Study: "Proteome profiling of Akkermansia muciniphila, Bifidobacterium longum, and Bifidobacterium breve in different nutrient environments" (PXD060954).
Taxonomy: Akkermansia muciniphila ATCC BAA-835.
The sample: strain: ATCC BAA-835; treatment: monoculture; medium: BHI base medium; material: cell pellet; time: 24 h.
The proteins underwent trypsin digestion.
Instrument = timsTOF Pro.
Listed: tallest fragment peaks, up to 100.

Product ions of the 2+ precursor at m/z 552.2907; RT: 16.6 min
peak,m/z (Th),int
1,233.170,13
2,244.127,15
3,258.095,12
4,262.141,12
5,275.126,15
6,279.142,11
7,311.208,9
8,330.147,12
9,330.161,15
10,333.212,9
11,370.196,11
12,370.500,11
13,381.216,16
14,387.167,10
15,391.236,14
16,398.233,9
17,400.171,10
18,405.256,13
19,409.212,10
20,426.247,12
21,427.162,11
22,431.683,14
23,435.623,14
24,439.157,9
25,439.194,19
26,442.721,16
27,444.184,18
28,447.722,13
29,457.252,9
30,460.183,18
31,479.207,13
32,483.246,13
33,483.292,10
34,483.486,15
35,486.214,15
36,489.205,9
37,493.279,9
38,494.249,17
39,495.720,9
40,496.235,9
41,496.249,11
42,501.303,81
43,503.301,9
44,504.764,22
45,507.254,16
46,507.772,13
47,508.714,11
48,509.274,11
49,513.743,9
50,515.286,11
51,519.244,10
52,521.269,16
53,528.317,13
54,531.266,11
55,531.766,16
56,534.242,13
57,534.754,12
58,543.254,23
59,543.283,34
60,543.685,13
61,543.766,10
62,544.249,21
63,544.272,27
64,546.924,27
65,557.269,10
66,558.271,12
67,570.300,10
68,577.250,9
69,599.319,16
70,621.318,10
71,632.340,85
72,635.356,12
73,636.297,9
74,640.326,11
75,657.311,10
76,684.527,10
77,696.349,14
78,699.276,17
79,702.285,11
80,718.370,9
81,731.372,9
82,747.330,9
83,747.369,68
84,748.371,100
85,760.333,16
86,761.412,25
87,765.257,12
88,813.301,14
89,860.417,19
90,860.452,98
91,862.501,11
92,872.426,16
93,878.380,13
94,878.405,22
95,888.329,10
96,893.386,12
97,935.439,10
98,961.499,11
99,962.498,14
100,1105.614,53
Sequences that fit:
* AATLDMPSLGK, probability 99%
Error: -2.2 ppm; Protein: N-acylglucosamine 2-epimerase (Amuc_1947, B2UNP4); Location: 2-12; Taxon: Akkermansia muciniphila
Peak labels:
860.452 → y8+
632.340 → y6+
501.303 → y5+
747.369 → y7+
543.283 → precursor-H2O++
244.127 → b3+
507.772 → y10-H2O++
961.499 → y9+
483.292 → y5-H2O+